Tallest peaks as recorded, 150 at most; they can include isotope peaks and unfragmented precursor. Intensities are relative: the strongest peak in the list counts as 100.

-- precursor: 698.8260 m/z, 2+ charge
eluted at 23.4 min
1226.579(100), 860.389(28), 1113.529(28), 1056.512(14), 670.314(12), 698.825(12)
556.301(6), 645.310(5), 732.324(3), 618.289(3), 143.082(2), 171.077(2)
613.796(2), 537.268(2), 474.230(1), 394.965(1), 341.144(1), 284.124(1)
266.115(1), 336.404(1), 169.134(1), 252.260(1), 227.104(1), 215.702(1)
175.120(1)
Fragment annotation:
| m/z | ion |
|---|---|
| 143.082 | a2 |
| 171.077 | b2 |
| 175.120 | y1 |
| 227.104 | int(P[Oxidation]P[Oxidation]) |
| 266.115 | b3-H2O |
| 284.124 | b3 |
| 341.144 | b4 |
| 474.230 | y4 |
| 537.268 | b6 |
| 613.796 | y13++ |
| 618.289 | y6 |
| 670.314 | y14++ |
| 698.825 | precursor++ |
| 732.324 | y7 |
| 860.389 | y9 |
| 1056.512 | y11 |
| 1113.529 | y12 |
| 1226.579 | y13 |
First choice: GP[Oxidation]P[Oxidation]GPVGANGSP[Oxidation]GER
ID confidence: likely, 75%
Measured neutral mass: 1395.637 Da

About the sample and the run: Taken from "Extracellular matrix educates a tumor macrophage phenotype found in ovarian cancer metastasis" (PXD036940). organism=Homo sapiens. Sample conditions: clinical group: ovarian cancer metastasis; extract: ECM enrichment, urea solubilization, trypsin digest. The protein sample was treated with trypsin for digestion. Which instrument? Q Exactive.